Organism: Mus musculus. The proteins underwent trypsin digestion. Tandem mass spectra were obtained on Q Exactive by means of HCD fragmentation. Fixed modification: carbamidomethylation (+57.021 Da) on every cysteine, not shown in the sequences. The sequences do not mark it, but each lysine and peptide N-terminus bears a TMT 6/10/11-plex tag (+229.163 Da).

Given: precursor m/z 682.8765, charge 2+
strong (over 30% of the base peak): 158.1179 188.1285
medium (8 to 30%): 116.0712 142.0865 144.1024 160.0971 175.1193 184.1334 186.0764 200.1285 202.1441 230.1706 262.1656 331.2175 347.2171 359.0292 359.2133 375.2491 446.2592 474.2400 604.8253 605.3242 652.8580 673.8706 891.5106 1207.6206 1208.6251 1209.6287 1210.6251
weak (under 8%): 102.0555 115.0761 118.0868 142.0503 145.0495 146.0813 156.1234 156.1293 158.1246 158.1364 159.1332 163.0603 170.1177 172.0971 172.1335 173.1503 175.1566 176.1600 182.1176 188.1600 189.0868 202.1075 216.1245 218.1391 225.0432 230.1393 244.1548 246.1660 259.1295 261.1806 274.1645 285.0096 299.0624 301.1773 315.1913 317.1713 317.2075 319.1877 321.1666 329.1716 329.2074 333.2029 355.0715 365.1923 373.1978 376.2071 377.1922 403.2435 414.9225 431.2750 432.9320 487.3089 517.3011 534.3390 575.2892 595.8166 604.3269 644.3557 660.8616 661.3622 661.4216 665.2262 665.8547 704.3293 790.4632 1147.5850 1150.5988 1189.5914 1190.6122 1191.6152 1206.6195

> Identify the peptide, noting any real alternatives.
1) EDTEKER, probability 0.95

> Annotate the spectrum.
immonium E = 102.06, y1 = 175.12, cleaved tag = 230.17, a1 = 331.22, b1 = 359.21, y5 2+ = 446.26, b2 = 474.24, b3 = 575.29, b6 2+ = 595.82, y3 = 661.42, prec-H2O 2+ = 673.87, b4 = 704.33, y4 = 790.46, y5 = 891.51